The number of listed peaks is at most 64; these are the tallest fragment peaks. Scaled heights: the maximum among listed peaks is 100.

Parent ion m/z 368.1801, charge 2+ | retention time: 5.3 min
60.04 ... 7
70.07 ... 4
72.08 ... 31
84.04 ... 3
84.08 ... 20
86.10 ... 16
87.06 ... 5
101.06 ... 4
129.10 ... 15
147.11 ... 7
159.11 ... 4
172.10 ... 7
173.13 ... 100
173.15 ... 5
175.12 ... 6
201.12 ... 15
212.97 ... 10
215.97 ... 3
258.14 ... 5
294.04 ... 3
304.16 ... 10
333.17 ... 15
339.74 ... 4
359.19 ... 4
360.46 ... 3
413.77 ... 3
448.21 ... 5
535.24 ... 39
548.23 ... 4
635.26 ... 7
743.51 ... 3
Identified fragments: y1 at 147.11, y3 at 333.17, y4 at 448.21, y5 at 535.24, b2 at 201.12, y1-H2O at 129.10, a1 at 60.04, a2 at 173.13, imm K-NH3 at 84.08, imm L/I at 86.10
Assignment: SLSDADK - 0.98
Mods: none; Share of listed intensity explained: 65%; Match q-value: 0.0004; Precursor neutral mass: 734.346 Da; Stretches of unproven order: S1-L2, A5-D6

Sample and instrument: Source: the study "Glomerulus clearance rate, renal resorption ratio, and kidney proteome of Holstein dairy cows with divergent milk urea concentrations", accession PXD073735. Sample from Bos taurus. Conditions of this sample: strain: German Holstein; material: kidney cortex and medulla; medium: total mixed ration, 15% crude protein. Cleavage enzyme: trypsin. The mass spectrometer used for acquisition was Q Exactive HF.